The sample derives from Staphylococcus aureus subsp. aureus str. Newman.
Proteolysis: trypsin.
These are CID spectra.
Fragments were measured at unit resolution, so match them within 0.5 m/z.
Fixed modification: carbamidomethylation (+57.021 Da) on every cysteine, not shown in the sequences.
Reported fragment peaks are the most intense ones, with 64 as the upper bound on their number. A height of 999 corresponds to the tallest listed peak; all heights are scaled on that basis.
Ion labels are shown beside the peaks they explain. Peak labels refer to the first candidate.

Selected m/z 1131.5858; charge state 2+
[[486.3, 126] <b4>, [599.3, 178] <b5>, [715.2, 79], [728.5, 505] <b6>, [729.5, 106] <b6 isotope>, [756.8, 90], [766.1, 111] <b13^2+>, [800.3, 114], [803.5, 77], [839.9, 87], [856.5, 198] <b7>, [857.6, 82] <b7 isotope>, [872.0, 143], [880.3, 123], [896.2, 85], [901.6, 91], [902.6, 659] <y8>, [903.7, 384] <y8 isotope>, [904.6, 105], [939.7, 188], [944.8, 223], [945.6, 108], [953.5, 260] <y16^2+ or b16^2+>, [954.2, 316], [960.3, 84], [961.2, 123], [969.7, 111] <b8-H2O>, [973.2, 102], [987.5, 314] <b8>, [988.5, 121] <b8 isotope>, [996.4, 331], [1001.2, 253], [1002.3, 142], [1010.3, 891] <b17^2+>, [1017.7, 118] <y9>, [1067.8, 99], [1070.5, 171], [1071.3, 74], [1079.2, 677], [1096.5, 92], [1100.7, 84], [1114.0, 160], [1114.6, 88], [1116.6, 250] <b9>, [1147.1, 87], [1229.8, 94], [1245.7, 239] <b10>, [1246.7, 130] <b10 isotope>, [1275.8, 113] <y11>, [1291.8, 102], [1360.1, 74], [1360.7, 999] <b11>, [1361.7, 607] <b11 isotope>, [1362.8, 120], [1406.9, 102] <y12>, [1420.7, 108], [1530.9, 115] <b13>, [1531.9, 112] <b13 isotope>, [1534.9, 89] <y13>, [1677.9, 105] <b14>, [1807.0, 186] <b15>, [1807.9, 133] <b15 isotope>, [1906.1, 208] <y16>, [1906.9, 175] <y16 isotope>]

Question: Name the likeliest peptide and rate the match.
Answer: RISEIEKMEEDGLFEVLPK (high)

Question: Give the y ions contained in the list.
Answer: y8, y9, y11, y12, y13 and y16.